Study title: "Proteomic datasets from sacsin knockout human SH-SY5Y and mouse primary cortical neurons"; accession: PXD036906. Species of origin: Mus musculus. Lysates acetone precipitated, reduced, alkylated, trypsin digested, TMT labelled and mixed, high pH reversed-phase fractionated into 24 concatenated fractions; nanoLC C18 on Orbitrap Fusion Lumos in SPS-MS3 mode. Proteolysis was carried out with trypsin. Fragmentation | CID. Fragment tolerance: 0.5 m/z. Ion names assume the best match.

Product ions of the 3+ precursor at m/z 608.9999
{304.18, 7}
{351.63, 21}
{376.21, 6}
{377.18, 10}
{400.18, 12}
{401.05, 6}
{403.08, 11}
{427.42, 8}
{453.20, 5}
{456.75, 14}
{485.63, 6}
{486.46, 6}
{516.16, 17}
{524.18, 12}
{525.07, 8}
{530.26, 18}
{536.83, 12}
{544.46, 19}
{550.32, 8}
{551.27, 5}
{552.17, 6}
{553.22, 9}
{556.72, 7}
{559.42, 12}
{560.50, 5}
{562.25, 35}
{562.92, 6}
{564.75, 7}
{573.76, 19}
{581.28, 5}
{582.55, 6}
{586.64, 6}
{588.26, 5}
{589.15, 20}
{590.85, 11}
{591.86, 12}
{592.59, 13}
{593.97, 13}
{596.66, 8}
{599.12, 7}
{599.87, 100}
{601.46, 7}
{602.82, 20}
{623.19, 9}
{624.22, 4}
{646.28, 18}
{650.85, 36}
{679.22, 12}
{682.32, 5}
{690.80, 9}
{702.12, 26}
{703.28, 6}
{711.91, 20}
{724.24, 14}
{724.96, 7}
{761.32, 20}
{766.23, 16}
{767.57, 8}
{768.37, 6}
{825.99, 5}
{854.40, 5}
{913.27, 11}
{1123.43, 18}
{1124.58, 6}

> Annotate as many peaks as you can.
403.08 → y3
516.16 → y4
679.22 → y5
766.23 → y6
913.27 → y7
1123.43 → y9
562.25 → y9++
589.15 → b3
702.12 → b4
400.18 → b5++
456.75 → b6++
530.26 → b7++
573.76 → b8++
711.91 → b10++
761.32 → b11++
825.99 → b12++
553.22 → y9-H2O++
564.75 → b8-H2O++
646.28 → b9-H2O++
602.82 → p-H2O+++
703.28 → b4 iso1
1124.58 → y9 iso1

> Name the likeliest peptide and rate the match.
1. [+229.1629]-AC[+57.0215]QLPLFSYIVER	very strong

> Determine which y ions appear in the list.
y3, y4, y5, y6, y7 and y9.

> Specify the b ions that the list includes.
b3, b4, b5, b6, b7, b8, b10, b11 and b12.

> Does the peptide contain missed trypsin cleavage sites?
None.